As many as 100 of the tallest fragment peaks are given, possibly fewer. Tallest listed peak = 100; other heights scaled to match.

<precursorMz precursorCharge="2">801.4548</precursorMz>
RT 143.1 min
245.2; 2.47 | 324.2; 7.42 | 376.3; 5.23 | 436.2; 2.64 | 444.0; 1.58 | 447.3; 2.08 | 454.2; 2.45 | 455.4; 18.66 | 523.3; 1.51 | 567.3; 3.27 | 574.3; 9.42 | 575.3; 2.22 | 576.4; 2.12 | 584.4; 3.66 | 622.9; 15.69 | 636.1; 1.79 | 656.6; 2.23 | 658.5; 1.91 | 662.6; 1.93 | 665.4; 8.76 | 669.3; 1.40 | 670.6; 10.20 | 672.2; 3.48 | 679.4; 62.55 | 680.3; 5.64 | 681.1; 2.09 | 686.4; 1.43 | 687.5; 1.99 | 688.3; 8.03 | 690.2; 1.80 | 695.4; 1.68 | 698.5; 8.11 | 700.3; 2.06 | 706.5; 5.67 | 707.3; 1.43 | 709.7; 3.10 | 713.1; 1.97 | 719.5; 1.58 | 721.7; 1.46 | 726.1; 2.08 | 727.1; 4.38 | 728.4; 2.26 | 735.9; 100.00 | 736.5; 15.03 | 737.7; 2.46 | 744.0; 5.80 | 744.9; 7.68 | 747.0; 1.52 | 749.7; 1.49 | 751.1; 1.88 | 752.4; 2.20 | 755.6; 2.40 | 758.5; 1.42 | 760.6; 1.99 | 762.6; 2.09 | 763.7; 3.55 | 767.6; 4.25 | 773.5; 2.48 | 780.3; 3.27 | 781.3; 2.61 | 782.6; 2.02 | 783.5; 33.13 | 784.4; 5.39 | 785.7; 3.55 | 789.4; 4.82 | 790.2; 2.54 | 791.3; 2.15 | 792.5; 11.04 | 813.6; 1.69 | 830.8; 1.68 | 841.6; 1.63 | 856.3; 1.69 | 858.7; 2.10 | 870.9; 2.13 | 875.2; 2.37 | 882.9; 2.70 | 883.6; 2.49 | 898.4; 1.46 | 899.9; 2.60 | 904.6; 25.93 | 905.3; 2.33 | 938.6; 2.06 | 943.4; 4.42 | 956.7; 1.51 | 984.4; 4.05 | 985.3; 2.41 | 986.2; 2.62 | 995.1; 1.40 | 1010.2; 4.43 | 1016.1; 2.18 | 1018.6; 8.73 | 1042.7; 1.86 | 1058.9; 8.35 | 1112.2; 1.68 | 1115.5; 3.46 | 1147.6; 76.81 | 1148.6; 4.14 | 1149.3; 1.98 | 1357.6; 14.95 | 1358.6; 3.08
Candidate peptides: {"(tmt)-LMTDTINEPILL": "very high"}
Monoisotopic mass: 1600.8949 Da
Error: +0.1 ppm
Share of listed intensity explained: 28%
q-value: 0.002
From protein: Asparagine--tRNA ligase, cytoplasmic (NARS1, O43776)
Position in protein: 426-437
Measured neutral mass: 1600.895 Da
Specificity: one end was not made by the enzyme
Assigned peaks:
1147.6 b8
904.6 b6
455.4 y4
1357.6 b10
792.5 precursor-H2O 2+
1018.6 b7
698.5 y6
1148.6 b8 isotope
584.4 y5
1358.6 b10 isotope
773.5 b5-H2O
245.2 y2
575.3 b3

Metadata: Species sampled: Homo sapiens. The sample: fraction: 5. Cleaved with trypsin. How were the spectra acquired? On Orbitrap Fusion Lumos, using CID. Fragment m/z values are accurate only to about 0.5.